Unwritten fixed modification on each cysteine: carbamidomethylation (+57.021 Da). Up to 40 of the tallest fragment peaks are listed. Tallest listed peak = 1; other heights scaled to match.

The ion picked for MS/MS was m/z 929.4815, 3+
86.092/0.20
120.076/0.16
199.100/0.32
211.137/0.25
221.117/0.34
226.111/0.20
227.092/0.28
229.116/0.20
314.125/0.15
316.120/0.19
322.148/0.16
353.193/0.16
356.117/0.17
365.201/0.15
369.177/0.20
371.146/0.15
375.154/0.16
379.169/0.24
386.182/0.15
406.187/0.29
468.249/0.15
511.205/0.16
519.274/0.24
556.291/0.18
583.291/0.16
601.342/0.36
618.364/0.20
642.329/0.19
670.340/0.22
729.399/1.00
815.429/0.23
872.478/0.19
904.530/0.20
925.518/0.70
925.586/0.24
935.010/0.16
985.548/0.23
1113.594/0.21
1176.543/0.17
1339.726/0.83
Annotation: y4 at 406.19, y5 +L at 519.27, y7 +PL at 729.40, y7²⁺ at 365.20, y9 +PV at 925.52, y11 +ST at 1113.59, y13 +PE at 1339.73, y13²⁺ at 670.34, b9 at 904.53, b6-H2O at 601.34, b10-H2O at 985.55
What it could be: {"TFLGSILTAVADEEPESTPVPLLGSDK": "low"}
Precursor neutral mass: 2785.423 Da

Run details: Sample organism: Homo sapiens. Deep one-shot shotgun proteome profiling of a human induced pluripotent stem cell line using a two-meter monolithic silica C18 capillary column without prefractionation. Measurements were done in triplicate to build a customized protein database; there are no experimental groups. Tryptic digest of 4 µg cell lysate injected directly onto a 2 m, 100 µm i.d. monolithic silica C18 capillary column; 8 h gradient at 500 nL/min; TripleTOF 5600; triplicate measurements. Sample details: strain: induced pluripotent stem cell line 606A1, passage 46; material: cell lysate. Proteins were subjected to digestion with trypsin. Measured on TripleTOF 5600.